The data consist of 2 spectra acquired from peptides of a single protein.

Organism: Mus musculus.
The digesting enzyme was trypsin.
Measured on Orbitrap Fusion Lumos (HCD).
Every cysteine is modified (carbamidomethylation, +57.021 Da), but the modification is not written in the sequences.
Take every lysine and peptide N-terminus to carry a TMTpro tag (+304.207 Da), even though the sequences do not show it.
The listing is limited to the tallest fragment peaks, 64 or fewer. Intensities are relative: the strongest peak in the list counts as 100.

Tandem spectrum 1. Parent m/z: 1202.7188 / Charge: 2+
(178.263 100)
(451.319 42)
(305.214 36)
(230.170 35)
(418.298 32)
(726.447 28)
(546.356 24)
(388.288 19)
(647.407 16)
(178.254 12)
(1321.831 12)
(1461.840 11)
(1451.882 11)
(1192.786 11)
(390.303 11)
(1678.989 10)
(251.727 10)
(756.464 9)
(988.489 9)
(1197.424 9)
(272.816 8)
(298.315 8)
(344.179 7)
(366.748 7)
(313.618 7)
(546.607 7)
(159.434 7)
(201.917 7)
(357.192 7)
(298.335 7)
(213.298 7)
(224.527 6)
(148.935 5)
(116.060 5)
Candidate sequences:
1) LQTLKEELDFQK, almost certain
Fragment assignments:
451.319,y1
726.447,y3
418.298,b1
546.356,b2
647.407,b3
1192.786,b5
1321.831,b6
1678.989,b9
390.303,a1
305.214,tag ion

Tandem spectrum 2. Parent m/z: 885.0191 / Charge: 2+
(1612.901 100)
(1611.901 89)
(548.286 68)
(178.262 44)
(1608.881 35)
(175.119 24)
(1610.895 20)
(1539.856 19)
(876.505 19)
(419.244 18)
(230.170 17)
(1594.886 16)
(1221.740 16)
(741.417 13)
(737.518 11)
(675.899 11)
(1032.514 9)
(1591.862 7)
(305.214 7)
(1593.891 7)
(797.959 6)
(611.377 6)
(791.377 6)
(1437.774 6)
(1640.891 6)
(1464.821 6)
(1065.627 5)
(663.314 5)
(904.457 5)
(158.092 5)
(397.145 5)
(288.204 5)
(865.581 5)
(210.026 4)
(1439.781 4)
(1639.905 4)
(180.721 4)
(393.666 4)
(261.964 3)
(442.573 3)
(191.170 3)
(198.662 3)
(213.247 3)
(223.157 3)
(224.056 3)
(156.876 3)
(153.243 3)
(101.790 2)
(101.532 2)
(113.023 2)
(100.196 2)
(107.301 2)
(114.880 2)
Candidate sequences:
1) KQLQDEMLR, almost certain
Fragment assignments:
175.119,y1
288.204,y2
419.244,y3
548.286,y4
663.314,y5
791.377,y6
904.457,y7
1032.514,y8
737.518,b1
865.581,b2
1221.740,b5
611.377,b5 2+
675.899,b6 2+
741.417,b7 2+
797.959,b8 2+
158.092,y1-NH3
876.505,parent-NH3 2+
305.214,tag ion

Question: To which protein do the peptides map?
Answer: Prelamin-A/C (Lmna, P48678).

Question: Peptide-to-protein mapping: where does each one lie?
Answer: KQLQDEMLR (181-189), LQTLKEELDFQK (197-208).

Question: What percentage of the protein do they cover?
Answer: They cover 3% of the protein, 21 of its 665 residues.